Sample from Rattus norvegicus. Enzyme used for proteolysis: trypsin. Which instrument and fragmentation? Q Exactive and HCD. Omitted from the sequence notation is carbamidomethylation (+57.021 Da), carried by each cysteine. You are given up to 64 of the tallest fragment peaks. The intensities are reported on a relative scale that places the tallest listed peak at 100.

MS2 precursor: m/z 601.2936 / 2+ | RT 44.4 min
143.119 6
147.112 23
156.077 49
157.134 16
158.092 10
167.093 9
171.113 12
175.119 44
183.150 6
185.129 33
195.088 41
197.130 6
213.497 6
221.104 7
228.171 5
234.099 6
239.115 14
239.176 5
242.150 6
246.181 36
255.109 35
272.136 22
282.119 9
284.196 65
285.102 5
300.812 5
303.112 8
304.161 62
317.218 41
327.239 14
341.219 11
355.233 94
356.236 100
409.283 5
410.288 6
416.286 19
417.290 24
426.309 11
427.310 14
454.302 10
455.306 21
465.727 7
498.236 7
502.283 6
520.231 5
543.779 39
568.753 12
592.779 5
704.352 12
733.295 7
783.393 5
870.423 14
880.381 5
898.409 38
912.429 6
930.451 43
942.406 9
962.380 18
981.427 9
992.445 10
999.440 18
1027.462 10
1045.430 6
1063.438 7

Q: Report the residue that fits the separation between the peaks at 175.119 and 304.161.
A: That is a gap of 129.042, so it matches glutamate (E) (residue mass 129.043).

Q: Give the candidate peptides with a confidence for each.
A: DRPEAISEER
Reliability: 0.99

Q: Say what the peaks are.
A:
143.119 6 n/a
147.112 23 n/a
156.077 49 n/a
157.134 16 n/a
158.092 10 y1-NH3
167.093 9 n/a
171.113 12 n/a
175.119 44 y1
183.150 6 n/a
185.129 33 n/a
195.088 41 n/a
197.130 6 n/a
213.497 6 n/a
221.104 7 n/a
228.171 5 n/a
234.099 6 n/a
239.115 14 n/a
239.176 5 n/a
242.150 6 n/a
246.181 36 n/a
255.109 35 b2-NH3
272.136 22 b2
282.119 9 n/a
284.196 65 n/a
285.102 5 n/a
300.812 5 n/a
303.112 8 n/a
304.161 62 y2
317.218 41 n/a
327.239 14 n/a
341.219 11 n/a
355.233 94 n/a
356.236 100 n/a
409.283 5 n/a
410.288 6 n/a
416.286 19 n/a
417.290 24 n/a
426.309 11 n/a
427.310 14 n/a
454.302 10 n/a
455.306 21 n/a
465.727 7 y8^2
498.236 7 b4
502.283 6 n/a
520.231 5 y4
543.779 39 y9^2
568.753 12 n/a
592.779 5 precursor-NH3^2
704.352 12 y6
733.295 7 n/a
783.393 5 n/a
870.423 14 n/a
880.381 5 n/a
898.409 38 b8
912.429 6 y8-H2O
930.451 43 y8
942.406 9 n/a
962.380 18 n/a
981.427 9 n/a
992.445 10 n/a
999.440 18 n/a
1027.462 10 b9
1045.430 6 n/a
1063.438 7 n/a

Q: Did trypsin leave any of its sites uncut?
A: The peptide contains none.